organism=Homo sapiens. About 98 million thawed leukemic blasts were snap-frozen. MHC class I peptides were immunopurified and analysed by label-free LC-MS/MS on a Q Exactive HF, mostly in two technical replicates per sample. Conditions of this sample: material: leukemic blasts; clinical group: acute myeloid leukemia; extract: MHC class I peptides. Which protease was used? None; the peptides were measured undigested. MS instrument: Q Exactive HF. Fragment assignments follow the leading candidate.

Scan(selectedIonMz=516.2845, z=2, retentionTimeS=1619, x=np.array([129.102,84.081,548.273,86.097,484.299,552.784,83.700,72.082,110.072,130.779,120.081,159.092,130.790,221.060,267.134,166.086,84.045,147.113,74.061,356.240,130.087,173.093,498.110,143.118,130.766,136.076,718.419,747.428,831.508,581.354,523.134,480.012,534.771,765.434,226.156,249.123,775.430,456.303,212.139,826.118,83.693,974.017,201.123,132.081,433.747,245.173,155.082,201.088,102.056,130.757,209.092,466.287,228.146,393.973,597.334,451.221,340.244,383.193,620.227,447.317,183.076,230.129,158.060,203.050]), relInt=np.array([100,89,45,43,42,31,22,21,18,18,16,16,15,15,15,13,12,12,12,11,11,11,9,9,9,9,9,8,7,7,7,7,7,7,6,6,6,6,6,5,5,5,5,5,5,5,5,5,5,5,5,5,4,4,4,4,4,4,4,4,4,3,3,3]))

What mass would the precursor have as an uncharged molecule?
1030.554 Da; that is (m/z − 1.00728) times 2.

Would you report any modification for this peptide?
None.

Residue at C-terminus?
Phenylalanine, F.

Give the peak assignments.
y1 166.086; y2 267.134; y4 451.221; y5 548.273; b2 228.146; b3 356.240; b4 484.299; b5 581.354; b7 765.434; b8 2+ 433.747; y2-H2O 249.123; b4-H2O 466.287; b7-H2O 747.428; a4 456.303; internal PPST 383.193; imm(T) 74.061; imm(Q-NH3) 84.045; imm(K-NH3) 84.081; imm(F) 120.081

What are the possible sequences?
RAKQPPSTF
How sure: high, 99%
Not ruled out: none